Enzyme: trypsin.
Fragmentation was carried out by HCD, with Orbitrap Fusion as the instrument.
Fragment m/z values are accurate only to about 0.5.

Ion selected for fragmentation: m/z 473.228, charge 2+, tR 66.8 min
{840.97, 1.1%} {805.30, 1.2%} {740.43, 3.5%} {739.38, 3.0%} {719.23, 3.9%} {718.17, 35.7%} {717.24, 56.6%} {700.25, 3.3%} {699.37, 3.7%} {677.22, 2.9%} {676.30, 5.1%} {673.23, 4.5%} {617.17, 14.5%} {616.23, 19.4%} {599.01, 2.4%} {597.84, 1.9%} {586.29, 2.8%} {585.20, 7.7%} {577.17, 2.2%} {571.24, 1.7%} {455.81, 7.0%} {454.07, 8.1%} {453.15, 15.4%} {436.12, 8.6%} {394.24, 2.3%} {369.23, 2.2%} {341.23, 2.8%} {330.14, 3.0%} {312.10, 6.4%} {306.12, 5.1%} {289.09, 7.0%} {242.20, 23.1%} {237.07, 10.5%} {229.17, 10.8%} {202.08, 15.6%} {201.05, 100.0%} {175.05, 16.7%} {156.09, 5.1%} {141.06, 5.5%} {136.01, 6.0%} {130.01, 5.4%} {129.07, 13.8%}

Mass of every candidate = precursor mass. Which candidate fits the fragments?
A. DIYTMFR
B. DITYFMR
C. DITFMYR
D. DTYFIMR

B fits best. b and y ions matched to peaks: 4 for A, 7 for B, 5 for C and 2 for D.

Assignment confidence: 0.98
Fragment annotation: Y immonium 136.01, y1 175.05, a2 201.05, b2 229.17, y2-NH3 289.09, y2 306.12, b3-H2O 312.10, b3 330.14, y3-NH3 436.12, y3 453.15, y4 616.23, y5-H2O 699.37, y5 717.24